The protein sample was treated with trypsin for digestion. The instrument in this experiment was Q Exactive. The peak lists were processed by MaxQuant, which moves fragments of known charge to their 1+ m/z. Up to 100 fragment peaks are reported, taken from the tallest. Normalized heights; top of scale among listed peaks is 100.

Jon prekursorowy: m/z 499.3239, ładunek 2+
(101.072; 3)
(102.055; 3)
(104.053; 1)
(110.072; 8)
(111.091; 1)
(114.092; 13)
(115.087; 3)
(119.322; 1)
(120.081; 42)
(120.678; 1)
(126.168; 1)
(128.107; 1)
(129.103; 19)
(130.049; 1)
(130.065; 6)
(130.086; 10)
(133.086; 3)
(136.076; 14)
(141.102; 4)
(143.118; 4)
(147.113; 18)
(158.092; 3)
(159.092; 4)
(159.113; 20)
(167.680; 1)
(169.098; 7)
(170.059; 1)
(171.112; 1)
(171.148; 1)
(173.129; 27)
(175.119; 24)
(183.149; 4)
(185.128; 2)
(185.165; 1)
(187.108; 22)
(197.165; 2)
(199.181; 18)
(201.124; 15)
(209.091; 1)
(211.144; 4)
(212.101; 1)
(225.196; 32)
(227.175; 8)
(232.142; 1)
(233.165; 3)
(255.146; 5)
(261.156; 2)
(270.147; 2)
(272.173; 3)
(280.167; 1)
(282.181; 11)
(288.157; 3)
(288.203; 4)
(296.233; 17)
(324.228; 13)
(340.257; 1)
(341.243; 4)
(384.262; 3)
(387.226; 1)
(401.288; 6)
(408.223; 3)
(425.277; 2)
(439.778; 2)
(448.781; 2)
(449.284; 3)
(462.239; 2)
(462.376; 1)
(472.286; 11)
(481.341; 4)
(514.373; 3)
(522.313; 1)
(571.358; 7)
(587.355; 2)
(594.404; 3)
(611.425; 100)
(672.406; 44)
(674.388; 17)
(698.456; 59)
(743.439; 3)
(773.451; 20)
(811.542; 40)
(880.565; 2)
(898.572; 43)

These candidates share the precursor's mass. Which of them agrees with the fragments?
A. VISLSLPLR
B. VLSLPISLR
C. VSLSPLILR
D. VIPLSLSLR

C, peptide VSLSPLILR. The b and y ion matches total 4 for A, 4 for B, 10 for C and 3 for D.

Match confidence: 99%
Peak identities:
y1+: 175.119
y2+: 288.203
y3+: 401.288
y4+: 514.373
y5+: 611.425
y6+: 698.456
y7+: 811.542
y8+: 898.572
b2+: 187.108
b4+: 387.226
y1-NH3+: 158.092
y3-NH3+: 384.262
y5-NH3+: 594.404
y8-H2O+: 880.565
b2-H2O+: 169.098
b3-H2O+: 282.181
a2+: 159.113
internal-SL-CO: 173.129
internal-PL-CO: 183.149
internal-LI-CO: 199.181
internal-SL: 201.124
internal-PL: 211.144
internal-LI: 227.175
internal-SLS-H2O: 270.147
internal-SLS: 288.157
internal-PLI: 324.228